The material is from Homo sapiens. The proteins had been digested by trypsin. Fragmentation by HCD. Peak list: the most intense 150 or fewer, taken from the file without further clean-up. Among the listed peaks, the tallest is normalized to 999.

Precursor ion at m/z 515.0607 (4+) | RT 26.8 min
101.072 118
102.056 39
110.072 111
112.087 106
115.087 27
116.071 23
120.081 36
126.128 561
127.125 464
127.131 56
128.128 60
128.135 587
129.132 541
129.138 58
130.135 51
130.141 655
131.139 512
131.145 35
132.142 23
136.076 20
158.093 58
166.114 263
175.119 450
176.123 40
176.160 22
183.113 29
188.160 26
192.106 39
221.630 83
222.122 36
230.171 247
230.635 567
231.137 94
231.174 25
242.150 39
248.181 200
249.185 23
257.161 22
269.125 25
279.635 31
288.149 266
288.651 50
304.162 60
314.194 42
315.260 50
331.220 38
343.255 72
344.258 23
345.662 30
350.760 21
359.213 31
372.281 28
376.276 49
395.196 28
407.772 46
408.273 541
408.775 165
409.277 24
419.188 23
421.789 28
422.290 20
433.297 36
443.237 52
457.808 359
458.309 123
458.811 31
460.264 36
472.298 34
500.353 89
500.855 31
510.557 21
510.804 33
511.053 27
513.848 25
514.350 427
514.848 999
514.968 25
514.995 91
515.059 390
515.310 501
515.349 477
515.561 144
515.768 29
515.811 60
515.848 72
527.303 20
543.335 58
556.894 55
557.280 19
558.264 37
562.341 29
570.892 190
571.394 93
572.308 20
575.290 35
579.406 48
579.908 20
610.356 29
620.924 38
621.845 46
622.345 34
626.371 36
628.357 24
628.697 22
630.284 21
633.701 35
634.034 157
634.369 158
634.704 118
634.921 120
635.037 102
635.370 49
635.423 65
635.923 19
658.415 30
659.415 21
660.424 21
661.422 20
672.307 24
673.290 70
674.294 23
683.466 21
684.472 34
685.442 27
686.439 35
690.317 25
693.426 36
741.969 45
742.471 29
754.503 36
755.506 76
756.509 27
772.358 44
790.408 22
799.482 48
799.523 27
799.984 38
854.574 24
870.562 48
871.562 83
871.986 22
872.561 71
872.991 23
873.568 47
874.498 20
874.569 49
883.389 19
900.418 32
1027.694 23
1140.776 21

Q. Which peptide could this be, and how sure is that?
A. [+229.1629]-LK[+229.1629]DVLLQVDDERR, very strong, 99%

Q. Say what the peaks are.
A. 101.072 -> imm Q, 102.056 -> imm E, 112.087 -> imm R-NH3, 126.128 -> reporter ion, 127.125 -> reporter ion, 127.131 -> reporter ion, 128.128 -> reporter ion, 128.135 -> reporter ion, 129.132 -> reporter ion, 129.138 -> reporter ion, 130.135 -> reporter ion, 130.141 -> reporter ion, 131.139 -> reporter ion, 131.145 -> reporter ion, 132.142 -> reporter ion+i, 158.093 -> y1-NH3, 166.114 -> y2²⁺, 175.119 -> y1, 176.123 -> y1+i, 221.630 -> y3-H2O²⁺, 222.122 -> y3-NH3²⁺, 230.171 -> cleaved tag, 230.635 -> y3²⁺, 231.137 -> y3²⁺+i, 231.174 -> cleaved tag+i, 242.150 -> int(LQ), 279.635 -> y4-NH3²⁺, 288.149 -> y4²⁺, 288.651 -> y4²⁺+i, 314.194 -> y2-NH3, 315.260 -> a1, 331.220 -> y2, 343.255 -> b1, 344.258 -> b1+i, 345.662 -> y5²⁺, 350.760 -> b2²⁺, 395.196 -> y6²⁺, 408.273 -> b3²⁺, 408.775 -> b3²⁺+i, 409.277 -> b3²⁺+2i, 443.237 -> y3-NH3, 457.808 -> b4²⁺, 458.309 -> b4²⁺+i, 458.811 -> b4²⁺+2i, 460.264 -> y3, 510.557 -> parent-H2O⁴⁺, 510.804 -> parent-NH3⁴⁺, 511.053 -> parent-NH3⁴⁺+i, 515.059 -> parent⁴⁺, 515.310 -> parent⁴⁺+i, 515.561 -> parent⁴⁺+2i, 515.811 -> parent⁴⁺+3i, 557.280 -> y4-H2O, 558.264 -> y4-NH3, 570.892 -> b6²⁺, 571.394 -> b6²⁺+i, 572.308 -> y9²⁺, 575.290 -> y4, 621.845 -> y10²⁺, 622.345 -> y10²⁺+i, 634.921 -> b7²⁺, 635.423 -> b7²⁺+i, 635.923 -> b7²⁺+2i, 672.307 -> y5-H2O, 673.290 -> y5-NH3, 674.294 -> y5-NH3+i, 685.442 -> int(K[+229.1629]DVL), 690.317 -> y5, 741.969 -> b9²⁺, 742.471 -> b9²⁺+i, 772.358 -> y6-NH3, 799.482 -> b10²⁺, 799.984 -> b10²⁺+i, 900.418 -> y7-NH3, 1027.694 -> b5, 1140.776 -> b6

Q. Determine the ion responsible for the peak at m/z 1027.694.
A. You are looking at b5 at m/z 1027.694, which corresponds to the first 5 residues (LKDVL), charge 1+.

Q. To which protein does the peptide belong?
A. Myosin-9 (MYH9, P35579), residues 1844 to 1856.

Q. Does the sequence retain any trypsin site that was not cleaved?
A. Yes: after K2 and R12 (2 in all).

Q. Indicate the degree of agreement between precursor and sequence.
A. m/z (calc) = 515.0584; error = +4.4 ppm.